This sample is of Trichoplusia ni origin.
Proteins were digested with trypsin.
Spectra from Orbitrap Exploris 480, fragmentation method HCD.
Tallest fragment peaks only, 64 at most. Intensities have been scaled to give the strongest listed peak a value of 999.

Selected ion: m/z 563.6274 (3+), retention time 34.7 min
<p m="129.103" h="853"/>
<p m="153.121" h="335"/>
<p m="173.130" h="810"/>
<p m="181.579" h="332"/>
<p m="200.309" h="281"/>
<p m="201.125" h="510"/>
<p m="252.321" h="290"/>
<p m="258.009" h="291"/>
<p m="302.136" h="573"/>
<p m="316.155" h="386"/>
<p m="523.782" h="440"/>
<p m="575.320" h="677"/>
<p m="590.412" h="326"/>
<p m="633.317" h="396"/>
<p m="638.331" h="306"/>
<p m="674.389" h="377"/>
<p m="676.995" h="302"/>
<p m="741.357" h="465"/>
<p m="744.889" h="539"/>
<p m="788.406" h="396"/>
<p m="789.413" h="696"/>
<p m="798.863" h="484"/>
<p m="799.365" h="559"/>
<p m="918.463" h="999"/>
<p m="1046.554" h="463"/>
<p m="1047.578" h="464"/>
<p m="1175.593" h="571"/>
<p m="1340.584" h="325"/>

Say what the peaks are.
y8 (918.463); a2 (173.130); y7 (789.413); y5 (575.320); int(SDV) (302.136); y10 (1175.593); y13²⁺ (744.889); b2 (201.125); y9 (1046.554); y9²⁺ (523.782); y14²⁺ (788.406); b3 (316.155); y6 (674.389)

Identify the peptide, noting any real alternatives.
1. LSDVVEKEDVSEAIR: 99%

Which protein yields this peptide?
DNA replication licensing factor MCM7 (LOC113492876, A0A7E5VDN0), residues 621 to 635.

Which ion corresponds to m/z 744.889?
m/z 744.889 represents y13²⁺, namely the last 13 residues (DVVEKEDVSEAIR), charge 2+.

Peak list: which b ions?
b2 and b3.

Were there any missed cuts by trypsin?
1 missed: after K7.